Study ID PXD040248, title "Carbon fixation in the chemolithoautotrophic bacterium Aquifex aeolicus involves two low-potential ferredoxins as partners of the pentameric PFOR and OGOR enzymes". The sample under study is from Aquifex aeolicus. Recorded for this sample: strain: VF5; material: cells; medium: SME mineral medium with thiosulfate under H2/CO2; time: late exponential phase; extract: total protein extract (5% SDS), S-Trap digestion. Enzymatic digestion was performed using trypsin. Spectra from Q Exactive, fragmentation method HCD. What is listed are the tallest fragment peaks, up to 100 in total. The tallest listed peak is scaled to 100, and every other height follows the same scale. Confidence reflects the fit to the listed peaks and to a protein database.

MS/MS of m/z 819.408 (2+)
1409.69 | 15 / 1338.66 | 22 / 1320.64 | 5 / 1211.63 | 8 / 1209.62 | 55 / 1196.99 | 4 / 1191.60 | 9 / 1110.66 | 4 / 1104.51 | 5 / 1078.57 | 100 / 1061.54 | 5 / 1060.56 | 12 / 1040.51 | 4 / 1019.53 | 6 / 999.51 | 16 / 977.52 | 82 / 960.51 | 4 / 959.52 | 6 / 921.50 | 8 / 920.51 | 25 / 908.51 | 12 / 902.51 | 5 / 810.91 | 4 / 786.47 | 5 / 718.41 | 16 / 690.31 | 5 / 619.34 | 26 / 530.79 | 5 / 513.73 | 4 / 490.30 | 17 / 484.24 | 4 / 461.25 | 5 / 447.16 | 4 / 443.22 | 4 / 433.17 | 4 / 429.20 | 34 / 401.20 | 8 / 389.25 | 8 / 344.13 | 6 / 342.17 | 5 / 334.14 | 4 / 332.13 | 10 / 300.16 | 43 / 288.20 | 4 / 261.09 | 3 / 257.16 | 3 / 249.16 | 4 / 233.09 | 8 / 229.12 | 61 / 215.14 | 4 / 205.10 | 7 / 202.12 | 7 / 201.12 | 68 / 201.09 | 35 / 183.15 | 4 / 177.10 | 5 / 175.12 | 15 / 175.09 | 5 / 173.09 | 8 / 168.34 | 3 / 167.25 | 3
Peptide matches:
1. DIAEMTGTTVETTIR (prob. 99%)
Theoretical neutral mass: 1636.7978 Da | Intensity explained: 82% | From protein: Transcriptional regulator (Crp/Fnr family) (fnr, O66781) | Location: 195-209 | Protein's organism: Aquifex aeolicus | Observed mass: 1636.801 Da
Matched peaks:
y_1	175.12
y_2	288.20
y_3	389.25
y_4	490.30
y_5	619.34
y_6	718.41
y_8	920.51
y_9	977.52
y_10	1078.57
y_11	1209.62
y_12	1338.66
y_13	1409.69
b_2	229.12
b_3	300.16
b_4	429.20
y_9-H2O	959.52
y_10-H2O	1060.56
y_10-NH3	1061.54
y_10-H2O^2	530.79
y_11-H2O	1191.60
y_12-H2O	1320.64
a_2	201.12
a_4	401.20
internal-AE-CO	173.09
internal-AE	201.09
internal-TI	215.14
internal-MT	233.09
internal-EM	261.09
internal-AEM	332.13
internal-AEMT	433.17
a_2+i	202.12